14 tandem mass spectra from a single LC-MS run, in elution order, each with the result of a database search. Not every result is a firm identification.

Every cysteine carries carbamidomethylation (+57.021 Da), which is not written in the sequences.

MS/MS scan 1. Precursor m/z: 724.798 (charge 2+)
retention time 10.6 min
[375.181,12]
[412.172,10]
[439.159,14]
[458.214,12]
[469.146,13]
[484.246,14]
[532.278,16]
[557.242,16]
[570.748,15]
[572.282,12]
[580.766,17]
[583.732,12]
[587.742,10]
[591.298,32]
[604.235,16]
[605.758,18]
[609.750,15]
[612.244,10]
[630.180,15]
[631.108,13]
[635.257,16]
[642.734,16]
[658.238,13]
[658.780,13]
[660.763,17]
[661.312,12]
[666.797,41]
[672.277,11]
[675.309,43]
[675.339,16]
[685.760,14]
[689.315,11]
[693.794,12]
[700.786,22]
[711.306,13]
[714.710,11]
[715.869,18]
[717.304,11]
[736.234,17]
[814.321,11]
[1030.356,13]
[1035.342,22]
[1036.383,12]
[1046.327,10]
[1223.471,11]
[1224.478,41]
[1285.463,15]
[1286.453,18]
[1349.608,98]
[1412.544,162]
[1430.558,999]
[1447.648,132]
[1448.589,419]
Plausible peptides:
  QPGHTNY(ph)SSYSK - fair, 70%
  QPGHTNYS(ph)SYSK - speculative, 10%
  QPGHT(ph)NYSSYSK - speculative, 5%
The fragments leave the site open.
Interpreted peaks (best match):
| m/z | ion |
|---|---|
| 484.246 | y4 |
| 814.321 | y6 |
| 583.732 | y9^2 |
| 1223.471 | y10 |
| 612.244 | y10^2 |
| 660.763 | y11^2 |
| 1035.342 | b9-NH3 |
| 1285.463 | b11-NH3 |
| 642.734 | b11-H2O^2 |
| 1448.589 | precursor |

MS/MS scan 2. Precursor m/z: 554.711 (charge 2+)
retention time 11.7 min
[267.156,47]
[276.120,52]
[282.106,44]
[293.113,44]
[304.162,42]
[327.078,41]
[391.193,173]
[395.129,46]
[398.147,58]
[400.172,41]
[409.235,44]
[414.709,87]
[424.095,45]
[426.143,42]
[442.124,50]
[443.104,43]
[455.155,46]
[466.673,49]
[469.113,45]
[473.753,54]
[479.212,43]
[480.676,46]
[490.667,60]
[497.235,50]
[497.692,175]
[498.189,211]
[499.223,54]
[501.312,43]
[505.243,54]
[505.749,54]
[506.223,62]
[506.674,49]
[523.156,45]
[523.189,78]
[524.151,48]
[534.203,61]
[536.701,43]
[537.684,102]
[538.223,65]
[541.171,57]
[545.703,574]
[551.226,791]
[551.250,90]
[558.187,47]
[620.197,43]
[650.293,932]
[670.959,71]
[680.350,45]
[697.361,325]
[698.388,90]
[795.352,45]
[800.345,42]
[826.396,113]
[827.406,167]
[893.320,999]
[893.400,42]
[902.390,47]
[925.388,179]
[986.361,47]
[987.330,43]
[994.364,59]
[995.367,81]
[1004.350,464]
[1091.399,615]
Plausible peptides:
  NTY(ph)VCSER - firm, 98%
Interpreted peaks:
| m/z | ion |
|---|---|
| 304.162 | y2 |
| 391.193 | y3 |
| 551.226 | y4 |
| 276.120 | y4^2 |
| 650.293 | y5 |
| 893.320 | y6 |
| 994.364 | y7 |
| 497.692 | y7^2 |
| 558.187 | b4 |
| 534.203 | y4-NH3 |
| 541.171 | b4-NH3 |
| 545.703 | precursor-H2O^2 |
| 498.189 | y7^2 13C |

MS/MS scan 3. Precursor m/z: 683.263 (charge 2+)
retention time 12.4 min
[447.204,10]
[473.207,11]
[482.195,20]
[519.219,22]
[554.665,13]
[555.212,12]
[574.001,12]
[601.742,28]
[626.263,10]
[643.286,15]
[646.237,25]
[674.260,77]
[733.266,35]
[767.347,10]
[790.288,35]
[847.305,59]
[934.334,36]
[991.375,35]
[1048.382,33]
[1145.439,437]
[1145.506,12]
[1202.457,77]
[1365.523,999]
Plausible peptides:
  GYNSVMNES(ph)ER - speculative, 30%
  GYNS(ph)VMNESER - speculative, 25%
The fragments leave the site open.
Interpreted peaks (best match):
| m/z | ion |
|---|---|
| 1145.439 | y9 |
| 646.237 | y10-NH3^2 |
| 674.260 | precursor-H2O^2 |
| 1365.523 | precursor |

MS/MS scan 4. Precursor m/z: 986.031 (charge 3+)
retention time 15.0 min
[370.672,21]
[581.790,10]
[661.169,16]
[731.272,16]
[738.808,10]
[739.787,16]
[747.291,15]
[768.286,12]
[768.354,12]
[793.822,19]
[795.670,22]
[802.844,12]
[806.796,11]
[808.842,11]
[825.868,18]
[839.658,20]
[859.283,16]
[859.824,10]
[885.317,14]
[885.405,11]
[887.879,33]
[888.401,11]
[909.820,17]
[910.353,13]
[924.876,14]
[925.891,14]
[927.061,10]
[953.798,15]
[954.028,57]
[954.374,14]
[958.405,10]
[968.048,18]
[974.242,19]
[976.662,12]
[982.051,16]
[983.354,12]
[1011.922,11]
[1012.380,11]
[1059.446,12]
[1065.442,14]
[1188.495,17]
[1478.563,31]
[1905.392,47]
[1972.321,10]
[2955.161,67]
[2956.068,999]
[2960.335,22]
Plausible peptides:
  T(ph)EHSHS(ph)PGDSSAPIQNTDCCHSSER - speculative, 20%
  TEHS(ph)HS(ph)PGDSSAPIQNTDCCHSSER - speculative, 20%
The fragments leave the site open.
Interpreted peaks (best match):
| m/z | ion |
|---|---|
| 924.876 | y16^2 |
| 1059.446 | y19^2 |
| 793.822 | y13-NH3^2 |
| 2956.068 | precursor |

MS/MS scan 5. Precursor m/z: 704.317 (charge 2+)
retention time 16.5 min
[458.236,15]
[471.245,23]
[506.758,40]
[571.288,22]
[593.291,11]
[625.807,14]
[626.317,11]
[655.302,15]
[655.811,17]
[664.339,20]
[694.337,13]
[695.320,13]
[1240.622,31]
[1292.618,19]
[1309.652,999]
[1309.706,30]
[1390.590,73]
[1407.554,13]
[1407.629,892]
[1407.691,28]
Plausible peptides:
  S(ph)VEAPTERPGER - good, 90%
Interpreted peaks:
| m/z | ion |
|---|---|
| 458.236 | y4 |
| 471.245 | y8^2 |
| 506.758 | y9^2 |
| 571.288 | y10^2 |
| 1240.622 | y11 |
| 695.320 | precursor-H2O^2 |
| 1407.629 | precursor |

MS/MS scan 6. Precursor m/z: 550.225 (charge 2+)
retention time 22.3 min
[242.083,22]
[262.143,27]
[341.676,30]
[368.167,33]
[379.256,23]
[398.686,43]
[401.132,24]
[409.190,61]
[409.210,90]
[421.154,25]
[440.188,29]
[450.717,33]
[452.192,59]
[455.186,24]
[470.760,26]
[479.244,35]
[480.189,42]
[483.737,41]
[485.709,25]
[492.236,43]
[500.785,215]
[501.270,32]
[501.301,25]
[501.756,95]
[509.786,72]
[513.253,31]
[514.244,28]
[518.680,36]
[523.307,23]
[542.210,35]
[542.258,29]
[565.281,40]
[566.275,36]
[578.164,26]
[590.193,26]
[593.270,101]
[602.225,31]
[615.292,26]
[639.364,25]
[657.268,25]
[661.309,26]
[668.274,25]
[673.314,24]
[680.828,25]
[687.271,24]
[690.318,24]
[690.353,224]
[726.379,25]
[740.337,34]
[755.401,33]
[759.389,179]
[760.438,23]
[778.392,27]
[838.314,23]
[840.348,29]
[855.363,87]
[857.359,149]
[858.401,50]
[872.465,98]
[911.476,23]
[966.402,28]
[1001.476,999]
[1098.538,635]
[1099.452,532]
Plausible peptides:
  S(ph)GDTHLFDK - fair, 65%
  SGDT(ph)HLFDK - speculative, 25%
The fragments leave the site open.
Interpreted peaks (best match):
| m/z | ion |
|---|---|
| 262.143 | y2 |
| 409.210 | y3 |
| 578.164 | b5 |
| 838.314 | b7 |
| 858.401 | y7-NH3 |
| 480.189 | b5-H3PO4 |
| 593.270 | b6-H3PO4 |
| 740.337 | b7-H3PO4 |
| 855.363 | b8-H3PO4 |
| 1099.452 | precursor |

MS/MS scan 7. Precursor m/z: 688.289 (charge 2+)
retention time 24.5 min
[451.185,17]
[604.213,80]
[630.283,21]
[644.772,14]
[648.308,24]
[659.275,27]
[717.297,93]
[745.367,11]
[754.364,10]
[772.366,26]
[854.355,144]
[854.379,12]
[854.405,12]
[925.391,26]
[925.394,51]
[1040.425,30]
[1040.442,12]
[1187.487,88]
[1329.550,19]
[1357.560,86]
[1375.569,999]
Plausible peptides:
  STFDAHIY(ph)EGR - firm, 99%
Interpreted peaks:
| m/z | ion |
|---|---|
| 604.213 | y4 |
| 717.297 | y5 |
| 854.355 | y6 |
| 925.391 | y7 |
| 1040.425 | y8 |
| 1187.487 | y9 |
| 644.772 | y10^2 |
| 451.185 | b4 |
| 659.275 | b6 |
| 772.366 | b7 |
| 1375.569 | precursor |

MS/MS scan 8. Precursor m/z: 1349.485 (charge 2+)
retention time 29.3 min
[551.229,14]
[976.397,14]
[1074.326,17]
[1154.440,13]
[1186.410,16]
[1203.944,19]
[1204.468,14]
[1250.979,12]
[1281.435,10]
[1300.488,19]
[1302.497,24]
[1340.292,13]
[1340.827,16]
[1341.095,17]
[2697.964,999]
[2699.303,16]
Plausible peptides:
  YEPYGMYSDDDANSDAS(ph)SVCSER - speculative, 15%
  YEPYGMYSDDDANSDASS(ph)VCSER - speculative, 15%
  YEPYGMYSDDDANS(ph)DASSVCSER - speculative, 15%
  YEPYGMYS(ph)DDDANSDASSVCSER - speculative, 5%
The fragments leave the site open.
Interpreted peaks (best match):
| m/z | ion |
|---|---|
| 551.229 | y4 |
| 1154.440 | y21-H3PO4^2 |
| 1300.488 | precursor-H3PO4^2 |
| 2697.964 | precursor |

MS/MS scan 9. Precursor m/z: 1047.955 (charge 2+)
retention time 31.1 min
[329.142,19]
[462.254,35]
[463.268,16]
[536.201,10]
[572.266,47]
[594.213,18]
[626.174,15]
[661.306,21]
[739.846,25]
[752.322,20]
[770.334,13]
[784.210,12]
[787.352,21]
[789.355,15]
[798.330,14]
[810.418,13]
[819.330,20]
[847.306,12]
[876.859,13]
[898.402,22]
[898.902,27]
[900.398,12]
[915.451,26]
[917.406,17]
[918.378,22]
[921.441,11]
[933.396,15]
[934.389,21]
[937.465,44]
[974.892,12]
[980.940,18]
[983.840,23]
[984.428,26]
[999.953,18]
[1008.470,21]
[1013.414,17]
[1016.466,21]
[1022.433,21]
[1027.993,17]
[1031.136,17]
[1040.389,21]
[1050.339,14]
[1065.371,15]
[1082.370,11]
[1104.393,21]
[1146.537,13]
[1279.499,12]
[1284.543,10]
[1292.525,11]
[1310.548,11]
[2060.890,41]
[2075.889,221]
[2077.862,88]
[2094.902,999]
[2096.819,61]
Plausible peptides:
  QTIDNSQGAY(ph)QEAFDISK - good, 90%
Interpreted peaks:
| m/z | ion |
|---|---|
| 462.254 | y4 |
| 937.465 | y8 |
| 819.330 | y14^2 |
| 876.859 | y15^2 |
| 933.396 | y16^2 |
| 572.266 | b5 |
| 787.352 | b7 |
| 770.334 | b7-NH3 |
| 898.402 | b9-NH3 |
| 2094.902 | precursor |

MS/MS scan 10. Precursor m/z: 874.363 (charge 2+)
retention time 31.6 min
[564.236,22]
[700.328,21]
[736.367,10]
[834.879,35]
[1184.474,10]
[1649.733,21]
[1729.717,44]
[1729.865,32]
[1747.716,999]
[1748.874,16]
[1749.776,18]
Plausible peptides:
  YREDY(ph)IEPALY(ph)R - tentative, 60%
Interpreted peaks:
| m/z | ion |
|---|---|
| 1184.474 | y8 |
| 564.236 | b4 |
| 1747.716 | precursor |

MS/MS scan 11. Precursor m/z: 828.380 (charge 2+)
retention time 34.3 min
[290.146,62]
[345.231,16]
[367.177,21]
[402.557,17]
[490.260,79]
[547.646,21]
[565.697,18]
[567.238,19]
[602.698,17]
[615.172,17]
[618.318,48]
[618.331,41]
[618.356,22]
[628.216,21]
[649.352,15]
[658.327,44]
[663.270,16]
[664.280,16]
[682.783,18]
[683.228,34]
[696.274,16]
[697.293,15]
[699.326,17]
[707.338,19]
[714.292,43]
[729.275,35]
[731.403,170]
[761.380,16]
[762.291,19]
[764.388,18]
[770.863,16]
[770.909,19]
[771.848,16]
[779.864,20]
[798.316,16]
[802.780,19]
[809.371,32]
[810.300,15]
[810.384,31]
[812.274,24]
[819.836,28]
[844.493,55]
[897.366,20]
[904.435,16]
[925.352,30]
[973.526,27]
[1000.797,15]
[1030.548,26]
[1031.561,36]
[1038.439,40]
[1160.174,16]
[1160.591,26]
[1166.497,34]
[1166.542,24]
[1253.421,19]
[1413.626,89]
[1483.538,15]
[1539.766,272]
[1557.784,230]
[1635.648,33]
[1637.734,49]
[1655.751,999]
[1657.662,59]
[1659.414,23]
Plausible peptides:
  LESS(ph)EGEIIQTVDR - fair, 70%
  LES(ph)SEGEIIQTVDR - speculative, 30%
The fragments leave the site open.
Interpreted peaks (best match):
| m/z | ion |
|---|---|
| 290.146 | y2 |
| 490.260 | y4 |
| 618.318 | y5 |
| 731.403 | y6 |
| 844.493 | y7 |
| 973.526 | y8 |
| 1030.548 | y9 |
| 1413.626 | y12 |
| 771.848 | y13^2 |
| 683.228 | b6 |
| 812.274 | b7 |
| 925.352 | b8 |
| 1038.439 | b9 |
| 1166.497 | b10 |
| 658.327 | y12-H3PO4^2 |
| 714.292 | b7-H3PO4 |
| 897.366 | a8 |
| 1655.751 | precursor |

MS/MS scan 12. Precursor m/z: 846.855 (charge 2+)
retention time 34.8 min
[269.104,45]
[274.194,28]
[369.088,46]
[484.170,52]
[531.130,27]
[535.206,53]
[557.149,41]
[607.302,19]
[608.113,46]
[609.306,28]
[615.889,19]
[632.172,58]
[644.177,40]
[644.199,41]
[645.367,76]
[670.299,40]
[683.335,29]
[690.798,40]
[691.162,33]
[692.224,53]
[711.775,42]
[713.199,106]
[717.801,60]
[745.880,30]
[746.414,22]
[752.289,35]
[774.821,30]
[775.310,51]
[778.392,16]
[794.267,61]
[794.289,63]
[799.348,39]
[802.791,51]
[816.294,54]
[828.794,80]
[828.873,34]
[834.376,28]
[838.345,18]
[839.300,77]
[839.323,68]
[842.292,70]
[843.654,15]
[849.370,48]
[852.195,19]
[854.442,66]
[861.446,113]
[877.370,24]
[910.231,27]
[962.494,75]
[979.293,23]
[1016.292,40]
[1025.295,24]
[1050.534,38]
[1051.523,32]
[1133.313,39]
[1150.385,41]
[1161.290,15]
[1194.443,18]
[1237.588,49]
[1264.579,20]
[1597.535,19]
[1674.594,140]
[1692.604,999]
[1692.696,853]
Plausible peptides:
  (pyro)-QAMY(ph)SSTDTFTHLK - good, 90%
Interpreted peaks:
| m/z | ion |
|---|---|
| 645.367 | y5 |
| 746.414 | y6 |
| 861.446 | y7 |
| 962.494 | y8 |
| 557.149 | b4 |
| 644.177 | b5 |
| 713.199 | b6-H2O |
| 838.345 | precursor-NH3^2 |
| 1692.696 | precursor |

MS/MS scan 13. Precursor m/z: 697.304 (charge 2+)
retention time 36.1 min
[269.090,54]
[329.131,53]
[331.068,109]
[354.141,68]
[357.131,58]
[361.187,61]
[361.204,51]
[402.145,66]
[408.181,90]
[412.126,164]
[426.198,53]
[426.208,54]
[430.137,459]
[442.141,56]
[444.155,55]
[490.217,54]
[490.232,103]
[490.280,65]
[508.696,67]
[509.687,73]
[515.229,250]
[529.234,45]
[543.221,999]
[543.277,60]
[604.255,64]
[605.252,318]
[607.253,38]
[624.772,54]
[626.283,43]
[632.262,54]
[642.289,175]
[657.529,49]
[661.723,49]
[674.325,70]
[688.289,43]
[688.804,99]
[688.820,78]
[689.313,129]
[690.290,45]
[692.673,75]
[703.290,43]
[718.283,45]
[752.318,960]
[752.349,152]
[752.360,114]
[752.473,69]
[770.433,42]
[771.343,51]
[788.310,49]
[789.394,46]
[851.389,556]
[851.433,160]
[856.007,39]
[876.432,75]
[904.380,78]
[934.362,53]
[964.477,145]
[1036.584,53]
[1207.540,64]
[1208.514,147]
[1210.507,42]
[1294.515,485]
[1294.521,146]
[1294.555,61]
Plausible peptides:
  VSY(ph)LVFDEADR - firm, 99%
Interpreted peaks:
| m/z | ion |
|---|---|
| 361.187 | y3 |
| 605.252 | y5 |
| 752.318 | y6 |
| 851.389 | y7 |
| 426.198 | y7^2 |
| 964.477 | y8 |
| 604.255 | y9^2 |
| 430.137 | b3 |
| 543.221 | b4 |
| 642.289 | b5 |
| 904.380 | b7 |
| 412.126 | b3-H2O |
| 771.343 | b6-H2O |
| 402.145 | a3 |
| 515.229 | a4 |
| 331.068 | int SY(ph) |
| 444.155 | int SY(ph)L |

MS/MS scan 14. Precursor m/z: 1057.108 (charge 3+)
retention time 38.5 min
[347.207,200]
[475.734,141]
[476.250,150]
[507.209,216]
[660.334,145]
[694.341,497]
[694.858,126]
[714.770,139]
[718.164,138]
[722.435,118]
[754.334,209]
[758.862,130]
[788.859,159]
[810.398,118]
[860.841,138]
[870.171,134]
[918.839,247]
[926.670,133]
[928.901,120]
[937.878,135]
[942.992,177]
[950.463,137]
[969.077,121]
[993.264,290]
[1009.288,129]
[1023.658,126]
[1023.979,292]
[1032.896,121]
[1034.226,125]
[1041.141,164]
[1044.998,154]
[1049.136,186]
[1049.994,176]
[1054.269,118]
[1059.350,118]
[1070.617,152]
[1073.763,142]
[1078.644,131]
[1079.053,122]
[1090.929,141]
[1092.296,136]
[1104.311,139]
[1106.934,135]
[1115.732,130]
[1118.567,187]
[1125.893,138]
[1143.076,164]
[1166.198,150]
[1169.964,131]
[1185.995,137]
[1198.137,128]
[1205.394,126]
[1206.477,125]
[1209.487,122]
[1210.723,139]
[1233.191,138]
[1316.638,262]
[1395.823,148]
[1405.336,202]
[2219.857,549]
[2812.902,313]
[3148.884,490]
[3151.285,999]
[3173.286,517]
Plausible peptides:
  HLEPEPEEEIIAEDY(ph)DDDPVDYEATR - good, 90%
Interpreted peaks:
| m/z | ion |
|---|---|
| 347.207 | y3 |
| 476.250 | y4 |
| 754.334 | y6 |
| 950.463 | y8 |
| 475.734 | y8^2 |
| 1316.638 | b11 |
| 694.341 | b12^2 |
| 758.862 | b13^2 |
| 937.878 | b15^2 |
| 2219.857 | b18 |
| 918.839 | y15-NH3^2 |
| 928.901 | b15-H2O^2 |
| 507.209 | int VDYE |

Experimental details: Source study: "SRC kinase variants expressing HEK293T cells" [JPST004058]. The sample was sourced from Homo sapiens. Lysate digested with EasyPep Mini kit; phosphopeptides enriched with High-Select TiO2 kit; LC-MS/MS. The sample: strain: HEK293T; material: cell lysate; extract: TiO2 phosphopeptide enrichment. Peptides were generated by digestion with trypsin.